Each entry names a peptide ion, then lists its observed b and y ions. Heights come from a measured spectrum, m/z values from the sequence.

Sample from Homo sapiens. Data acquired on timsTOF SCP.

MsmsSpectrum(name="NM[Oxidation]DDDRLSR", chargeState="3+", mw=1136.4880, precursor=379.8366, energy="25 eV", ms2=[(262.1510, 61.0, "y(2)"), (266.1717, 58.8, "y(4)^2"), (323.6852, 100.0, "y(5)^2"), (375.2350, 43.4, "y(3)"), (381.1987, 50.0, "y(6)^2"), (438.7121, 57.1, "y(7)^2"), (512.2299, 57.1, "y(8)^2")])

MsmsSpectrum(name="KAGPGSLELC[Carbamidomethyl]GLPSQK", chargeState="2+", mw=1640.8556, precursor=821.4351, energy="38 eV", ms2=[(459.2562, 100.0, "y(4)"), (498.2671, 57.3, "b(6)"), (611.3511, 94.4, "b(7)"), (740.3937, 85.4, "b(8)"), (789.3923, 48.3, "y(7)"), (853.4778, 91.0, "b(9)"), (1070.5299, 62.9, "b(11)"), (1183.6140, 89.9, "b(12)"), (1385.7094, 89.9, "y(13)")])

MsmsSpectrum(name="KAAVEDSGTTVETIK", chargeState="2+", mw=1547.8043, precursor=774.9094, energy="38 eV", ms2=[(271.1765, 16.1, "b(3)"), (361.2445, 32.2, "y(3)"), (370.2449, 37.8, "b(4)"), (490.2871, 43.4, "y(4)"), (499.2875, 100.0, "b(5)"), (589.3555, 32.9, "y(5)"), (614.3144, 61.5, "b(6)"), (701.3464, 76.9, "b(7)"), (848.4724, 49.0, "y(8)"), (859.4156, 33.6, "b(9)"), (935.5044, 60.8, "y(9)"), (960.4633, 68.6, "b(10)"), (1050.5314, 37.1, "y(10)"), (1059.5317, 49.7, "b(11)"), (1179.5740, 45.5, "y(11)"), (1188.5742, 34.3, "b(12)"), (1420.7166, 15.4, "y(14)")])

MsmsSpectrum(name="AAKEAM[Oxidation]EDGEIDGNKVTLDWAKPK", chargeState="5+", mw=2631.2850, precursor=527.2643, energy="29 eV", ms2=[(443.2976, 34.6, "y(4)"), (529.3057, 65.3, "y(9)^2"), (593.3531, 100.0, "y(10)^2"), (736.3988, 46.5, "y(13)^2"), (744.4039, 54.3, "y(6)"), (958.5356, 16.5, "y(8)"), (1048.4252, 55.1, "b(10)")])

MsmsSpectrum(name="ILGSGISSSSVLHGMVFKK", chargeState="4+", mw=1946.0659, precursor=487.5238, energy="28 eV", ms2=[(275.2078, 57.8, "y(2)"), (371.2289, 66.2, "b(4)"), (422.2762, 38.7, "y(3)"), (423.7364, 85.2, "y(7)^2"), (428.2504, 19.0, "b(5)"), (480.2784, 77.4, "y(8)^2"), (521.3446, 68.3, "y(4)"), (529.8126, 83.1, "y(9)^2"), (541.3344, 57.0, "b(6)"), (573.3286, 75.3, "y(10)^2"), (616.8446, 62.0, "y(11)^2"), (652.3851, 47.9, "y(5)"), (660.3607, 69.7, "y(12)^2"), (703.8766, 100.0, "y(13)^2"), (709.4066, 6.3, "y(6)"), (846.4655, 44.4, "y(7)"), (959.5495, 45.1, "y(8)")])

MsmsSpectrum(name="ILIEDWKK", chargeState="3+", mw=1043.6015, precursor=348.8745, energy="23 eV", ms2=[(275.2078, 47.1, "y(2)"), (461.2871, 30.8, "y(3)"), (576.3140, 38.3, "y(4)"), (705.3566, 100.0, "y(5)"), (818.4407, 53.3, "y(6)")])

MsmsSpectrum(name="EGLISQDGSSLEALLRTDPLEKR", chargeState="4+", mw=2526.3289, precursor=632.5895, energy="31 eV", ms2=[(300.1554, 58.3, "b(3)"), (303.2139, 68.8, "y(2)"), (321.7003, 100.0, "y(5)^2"), (413.2395, 29.9, "b(4)"), (500.2715, 18.8, "b(5)"), (507.7882, 84.7, "y(8)^2"), (564.3302, 63.2, "y(9)^2"), (620.8723, 90.3, "y(10)^2"), (628.3301, 54.2, "b(6)"), (642.3933, 51.4, "y(5)"), (656.3908, 66.7, "y(11)^2"), (720.9121, 59.0, "y(12)^2"), (777.4541, 75.0, "y(13)^2"), (820.9702, 63.9, "y(14)^2"), (950.5104, 84.7, "y(17)^2")])

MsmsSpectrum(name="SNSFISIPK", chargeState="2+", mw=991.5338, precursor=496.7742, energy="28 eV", ms2=[(244.1656, 100.0, "y(2)"), (289.1143, 64.7, "b(3)"), (557.3657, 65.7, "y(5)"), (704.4341, 23.8, "y(6)"), (791.4662, 65.7, "y(7)")])

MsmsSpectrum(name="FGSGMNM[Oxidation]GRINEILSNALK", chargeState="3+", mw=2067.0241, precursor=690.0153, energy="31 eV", ms2=[(477.6996, 76.5, "b(9)^2"), (591.2631, 94.7, "b(11)^2"), (645.3930, 62.9, "y(6)"), (655.7844, 100.0, "b(12)^2"), (664.3882, 62.9, "y(12)^2"), (737.9059, 88.6, "y(13)^2"), (741.2695, 56.8, "b(7)"), (758.4771, 42.4, "y(7)"), (794.9274, 81.8, "y(14)^2"), (869.4060, 18.2, "b(16)^2"), (888.9584, 75.0, "y(16)^2"), (904.9246, 86.4, "b(17)^2"), (932.4744, 72.7, "y(17)^2"), (960.9851, 52.3, "y(18)^2")])